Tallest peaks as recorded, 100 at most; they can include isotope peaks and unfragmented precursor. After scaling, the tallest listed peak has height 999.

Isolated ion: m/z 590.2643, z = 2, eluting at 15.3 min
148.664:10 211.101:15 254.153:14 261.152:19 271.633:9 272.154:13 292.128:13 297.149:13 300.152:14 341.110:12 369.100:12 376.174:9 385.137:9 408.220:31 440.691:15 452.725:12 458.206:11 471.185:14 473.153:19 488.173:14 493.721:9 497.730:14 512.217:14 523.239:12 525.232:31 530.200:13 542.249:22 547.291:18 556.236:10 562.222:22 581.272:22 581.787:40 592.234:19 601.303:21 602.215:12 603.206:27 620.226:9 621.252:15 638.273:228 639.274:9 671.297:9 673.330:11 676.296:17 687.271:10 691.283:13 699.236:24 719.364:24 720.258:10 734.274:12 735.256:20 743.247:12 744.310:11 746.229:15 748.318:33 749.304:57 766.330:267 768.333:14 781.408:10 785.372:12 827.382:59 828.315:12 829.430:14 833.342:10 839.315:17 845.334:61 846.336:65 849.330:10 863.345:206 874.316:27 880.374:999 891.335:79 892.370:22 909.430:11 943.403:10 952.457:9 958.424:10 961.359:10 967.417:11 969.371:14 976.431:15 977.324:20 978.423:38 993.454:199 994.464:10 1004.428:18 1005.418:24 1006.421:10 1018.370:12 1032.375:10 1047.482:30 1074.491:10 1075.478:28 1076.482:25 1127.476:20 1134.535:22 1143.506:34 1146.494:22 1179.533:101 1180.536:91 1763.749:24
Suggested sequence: DAINQDDFNK
P(correct): 0.99
Mods: none
Chemical formula: C49H74N14O20
Calculated mass: 1178.5204 Da
Precursor mass error: -5.4 ppm
Bond coverage: 7 of 9
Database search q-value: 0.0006
Protein: AAA+ ATPase domain-containing protein (PDIGIT_LOCUS14798, A0A9W4XRI9)
Position in protein: 364-373
Protein's organism: Periconia digitata
Neutral mass: 1178.514 Da
Order taken from the database: D1-A2, N9-K10
What each peak is: 261.152 y2+, 408.220 y3+, 523.239 y4+, 638.273 y5+, 766.330 y6+, 880.374 y7+, 440.691 y7++, 993.454 y8+, 300.152 b3+, 542.249 b5+, 621.252 y5-NH3+, 748.318 y6-H2O+, 749.304 y6-NH3+, 863.345 y7-NH3+, 976.431 y8-NH3+, 525.232 b5-NH3+, 272.154 a3+, 639.274 y5+ isotope, 994.464 y8+ isotope

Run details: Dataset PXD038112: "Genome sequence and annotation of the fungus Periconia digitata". The sample derives from Periconia digitata. Sample details: strain: Y3 (CNCM I-4278); material: mycelium. The proteins had been digested by trypsin. Run on timsTOF Pro.